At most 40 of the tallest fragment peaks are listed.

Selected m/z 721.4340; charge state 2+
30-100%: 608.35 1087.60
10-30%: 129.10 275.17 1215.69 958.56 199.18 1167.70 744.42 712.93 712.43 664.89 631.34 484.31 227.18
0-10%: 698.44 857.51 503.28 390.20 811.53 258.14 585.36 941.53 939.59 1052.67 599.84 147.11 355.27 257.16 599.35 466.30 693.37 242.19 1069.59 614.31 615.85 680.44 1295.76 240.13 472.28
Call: IIKETLLQLDQK 0.99
Formula: C65H116N16O20; Monoisotopic mass: 1440.8552 Da; Precursor error: -1.2 ppm; Intensity explained: 98%; Cleavages seen: 11 of 11; Precursor neutral mass: 1440.853 Da; Order taken from the database: none
Peak assignments: 129.10: y1-H2O | 147.11: y1 | 199.18: a2 | 227.18: b2 | 242.19: int(IK) | 257.16: y2-H2O | 258.14: y2-NH3 | 275.17: y2 | 355.27: b3 | 390.20: y3 | 466.30: b4-H2O | 472.28: int(IKET) | 484.31: b4 | 503.28: y4 | 585.36: b5 | 599.35: y10-H2O(2+) | 599.84: y10-NH3(2+) | 608.35: y10(2+) | 614.31: y5-NH3 | 631.34: y5 | 664.89: y11(2+) | 680.44: b6-H2O | 698.44: b6 | 712.43: p-H2O(2+) | 712.93: p-H2O(2+)+i | 744.42: y6 | 811.53: b7 | 857.51: y7 | 939.59: b8 | 941.53: y8-NH3 | 958.56: y8 | 1052.67: b9 | 1069.59: y9-H2O | 1087.60: y9 | 1167.70: b10 | 1215.69: y10 | 1295.76: b11

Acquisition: Experimental condition: run type: standard. Fragmentation | HCD. Material: synthetic peptides.